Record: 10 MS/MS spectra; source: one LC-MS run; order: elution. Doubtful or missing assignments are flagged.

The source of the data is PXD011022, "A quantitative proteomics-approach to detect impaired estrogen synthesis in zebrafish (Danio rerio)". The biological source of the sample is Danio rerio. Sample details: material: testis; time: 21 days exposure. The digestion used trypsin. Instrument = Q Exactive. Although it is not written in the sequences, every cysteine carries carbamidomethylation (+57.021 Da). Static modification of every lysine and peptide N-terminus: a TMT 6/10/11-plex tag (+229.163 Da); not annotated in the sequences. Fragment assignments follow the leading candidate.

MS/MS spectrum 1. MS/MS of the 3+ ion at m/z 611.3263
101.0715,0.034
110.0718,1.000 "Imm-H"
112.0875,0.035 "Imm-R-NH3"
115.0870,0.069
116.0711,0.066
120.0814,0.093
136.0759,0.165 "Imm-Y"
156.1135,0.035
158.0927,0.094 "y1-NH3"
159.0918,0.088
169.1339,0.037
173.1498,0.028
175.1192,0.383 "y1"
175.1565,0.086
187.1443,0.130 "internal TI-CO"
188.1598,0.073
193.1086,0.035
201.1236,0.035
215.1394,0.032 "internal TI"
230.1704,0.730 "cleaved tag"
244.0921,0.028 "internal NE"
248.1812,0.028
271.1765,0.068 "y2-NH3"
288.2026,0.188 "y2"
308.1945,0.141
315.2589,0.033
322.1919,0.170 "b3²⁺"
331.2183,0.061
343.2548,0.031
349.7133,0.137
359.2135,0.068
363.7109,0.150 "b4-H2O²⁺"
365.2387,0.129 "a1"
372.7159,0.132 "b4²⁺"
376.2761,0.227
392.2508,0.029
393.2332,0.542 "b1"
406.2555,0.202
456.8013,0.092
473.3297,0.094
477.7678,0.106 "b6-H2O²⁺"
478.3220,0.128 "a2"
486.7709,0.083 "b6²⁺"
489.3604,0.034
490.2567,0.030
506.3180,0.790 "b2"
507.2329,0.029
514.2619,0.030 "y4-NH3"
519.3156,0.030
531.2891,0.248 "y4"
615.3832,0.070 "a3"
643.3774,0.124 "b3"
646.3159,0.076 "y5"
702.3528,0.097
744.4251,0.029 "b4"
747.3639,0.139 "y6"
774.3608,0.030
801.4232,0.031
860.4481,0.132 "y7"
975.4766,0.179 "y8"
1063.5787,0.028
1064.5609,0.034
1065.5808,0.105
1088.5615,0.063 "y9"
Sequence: YLHTIDLTDNELR
Conf.: very strong, 99%
Alternatives: n/a
Precursor mass error: -5.9 ppm
Share of listed intensity explained: 73%
Residues the ladder does not order: N10-E11

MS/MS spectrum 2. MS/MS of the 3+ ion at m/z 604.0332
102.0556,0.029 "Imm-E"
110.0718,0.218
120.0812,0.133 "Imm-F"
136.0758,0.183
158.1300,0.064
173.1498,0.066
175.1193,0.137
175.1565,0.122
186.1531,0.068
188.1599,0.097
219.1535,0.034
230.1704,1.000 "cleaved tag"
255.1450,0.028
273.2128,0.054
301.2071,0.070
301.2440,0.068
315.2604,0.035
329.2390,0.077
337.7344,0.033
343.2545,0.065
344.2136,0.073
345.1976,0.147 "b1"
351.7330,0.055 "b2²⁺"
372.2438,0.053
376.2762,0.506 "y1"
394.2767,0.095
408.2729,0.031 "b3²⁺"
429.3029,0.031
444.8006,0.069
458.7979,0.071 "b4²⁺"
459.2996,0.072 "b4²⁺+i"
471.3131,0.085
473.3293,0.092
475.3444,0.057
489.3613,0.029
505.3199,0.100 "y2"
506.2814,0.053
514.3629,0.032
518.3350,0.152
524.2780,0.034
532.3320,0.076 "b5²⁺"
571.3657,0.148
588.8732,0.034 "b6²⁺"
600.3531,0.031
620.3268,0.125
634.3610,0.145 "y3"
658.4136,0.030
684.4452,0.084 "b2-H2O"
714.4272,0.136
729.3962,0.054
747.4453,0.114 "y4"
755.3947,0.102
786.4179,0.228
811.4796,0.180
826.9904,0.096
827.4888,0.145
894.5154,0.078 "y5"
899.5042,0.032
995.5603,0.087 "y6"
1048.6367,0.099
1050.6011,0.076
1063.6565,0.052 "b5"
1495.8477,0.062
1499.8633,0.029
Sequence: DKLTFLEEK
Conf.: very strong, 99%
Alternatives: n/a
Precursor mass error: -4.3 ppm
Share of listed intensity explained: 42%
Residues the ladder does not order: none

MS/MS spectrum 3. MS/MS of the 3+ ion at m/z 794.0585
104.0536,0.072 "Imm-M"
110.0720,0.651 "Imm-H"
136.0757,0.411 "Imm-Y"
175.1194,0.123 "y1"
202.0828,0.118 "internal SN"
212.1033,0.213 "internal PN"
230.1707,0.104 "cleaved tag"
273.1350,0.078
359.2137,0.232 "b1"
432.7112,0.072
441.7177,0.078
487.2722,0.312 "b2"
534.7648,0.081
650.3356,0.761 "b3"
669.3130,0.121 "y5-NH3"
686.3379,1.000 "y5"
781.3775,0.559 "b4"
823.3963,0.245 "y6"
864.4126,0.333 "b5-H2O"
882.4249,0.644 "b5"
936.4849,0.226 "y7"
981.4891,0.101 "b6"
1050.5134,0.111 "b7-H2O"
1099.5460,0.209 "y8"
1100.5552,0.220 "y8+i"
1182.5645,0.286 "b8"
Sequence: EQYMTVSNVYIHPNWNR
Conf.: very strong, 99%
Alternatives: n/a
Precursor mass error: -4.0 ppm
Share of listed intensity explained: 96%
Residues the ladder does not order: S7-N8, P13-N16

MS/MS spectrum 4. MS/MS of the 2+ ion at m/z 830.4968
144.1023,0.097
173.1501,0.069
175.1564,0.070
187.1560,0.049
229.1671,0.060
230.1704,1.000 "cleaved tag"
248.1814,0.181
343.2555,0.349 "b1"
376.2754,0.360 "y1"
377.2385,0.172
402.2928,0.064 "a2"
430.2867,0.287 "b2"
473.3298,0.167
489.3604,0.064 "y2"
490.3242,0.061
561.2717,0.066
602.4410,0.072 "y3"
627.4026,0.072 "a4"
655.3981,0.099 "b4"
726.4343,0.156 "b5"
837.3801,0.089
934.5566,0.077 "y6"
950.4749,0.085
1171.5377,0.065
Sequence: LSPQAMNSIIK
Conf.: very strong, 99%
Alternatives: n/a
Precursor mass error: -0.3 ppm
Share of listed intensity explained: 68%
Residues the ladder does not order: P3-Q4, M6-S8

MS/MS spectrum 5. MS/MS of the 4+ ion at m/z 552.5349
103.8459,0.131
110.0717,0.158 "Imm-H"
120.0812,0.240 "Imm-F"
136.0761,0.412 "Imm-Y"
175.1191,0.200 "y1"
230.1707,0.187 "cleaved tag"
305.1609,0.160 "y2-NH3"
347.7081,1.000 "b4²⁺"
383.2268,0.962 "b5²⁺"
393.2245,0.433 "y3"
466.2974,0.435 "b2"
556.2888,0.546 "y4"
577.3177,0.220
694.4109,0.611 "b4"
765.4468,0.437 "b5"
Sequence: VHLDAITSDDAGNIYAFR
Conf.: strong, 90%
Alternatives: n/a
Precursor mass error: -5.3 ppm
Share of listed intensity explained: 94%
Residues the ladder does not order: V1-H2, L3-D4, I6-I14, A16-F17

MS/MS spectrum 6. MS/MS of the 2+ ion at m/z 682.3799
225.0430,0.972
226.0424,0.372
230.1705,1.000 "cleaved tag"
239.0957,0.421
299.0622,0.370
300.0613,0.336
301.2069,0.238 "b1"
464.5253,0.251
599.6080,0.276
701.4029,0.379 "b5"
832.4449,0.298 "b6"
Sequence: ALTGEMIPFR
Conf.: strong, 90%
Alternatives: n/a
Precursor mass error: -5.9 ppm
Share of listed intensity explained: 39%
Residues the ladder does not order: L2-E5, I7-R10

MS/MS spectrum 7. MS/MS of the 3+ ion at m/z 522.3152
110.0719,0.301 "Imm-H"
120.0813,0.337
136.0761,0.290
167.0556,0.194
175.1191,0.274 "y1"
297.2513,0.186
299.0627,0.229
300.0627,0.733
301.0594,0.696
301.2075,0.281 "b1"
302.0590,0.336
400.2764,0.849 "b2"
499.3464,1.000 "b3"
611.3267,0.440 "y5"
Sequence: AVVLQTLEGHLR
Conf.: strong, 90%
Alternatives: n/a
Precursor mass error: -4.0 ppm
Share of listed intensity explained: 51%
Residues the ladder does not order: L4-L7, E8-L11

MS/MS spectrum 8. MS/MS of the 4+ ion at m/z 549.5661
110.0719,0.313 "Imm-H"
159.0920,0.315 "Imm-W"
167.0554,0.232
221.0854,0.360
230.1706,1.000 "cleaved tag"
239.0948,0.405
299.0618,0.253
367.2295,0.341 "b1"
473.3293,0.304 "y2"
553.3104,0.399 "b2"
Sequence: HWPFTVINDNLRPK
Conf.: weak, 60%
Alternatives: n/a

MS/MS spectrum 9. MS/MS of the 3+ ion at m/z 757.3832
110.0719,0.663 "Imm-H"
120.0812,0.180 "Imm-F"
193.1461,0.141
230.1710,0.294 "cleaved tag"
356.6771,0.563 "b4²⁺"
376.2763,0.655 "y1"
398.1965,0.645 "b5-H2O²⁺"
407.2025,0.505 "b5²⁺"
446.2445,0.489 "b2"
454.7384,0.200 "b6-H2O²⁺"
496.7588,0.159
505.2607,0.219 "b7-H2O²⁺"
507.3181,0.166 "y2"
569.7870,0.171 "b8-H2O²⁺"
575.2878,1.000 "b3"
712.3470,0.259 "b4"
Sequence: TDEHTLTEMSFELMK
Conf.: strong, 90%
Alternatives: n/a
Precursor mass error: -4.3 ppm
Share of listed intensity explained: 95%
Residues the ladder does not order: T1-D2, L6-L13

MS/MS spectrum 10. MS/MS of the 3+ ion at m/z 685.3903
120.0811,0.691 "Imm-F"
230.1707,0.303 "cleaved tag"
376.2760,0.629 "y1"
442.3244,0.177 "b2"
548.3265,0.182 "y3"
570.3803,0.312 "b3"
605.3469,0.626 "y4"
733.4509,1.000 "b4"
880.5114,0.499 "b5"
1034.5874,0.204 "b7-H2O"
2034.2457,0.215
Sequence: VIQYFATVAVQGGDK
Conf.: very strong, 99%
Alternatives: n/a
Precursor mass error: -6.0 ppm
Share of listed intensity explained: 96%
Residues the ladder does not order: V1-I2, A6-Q11, G13-D14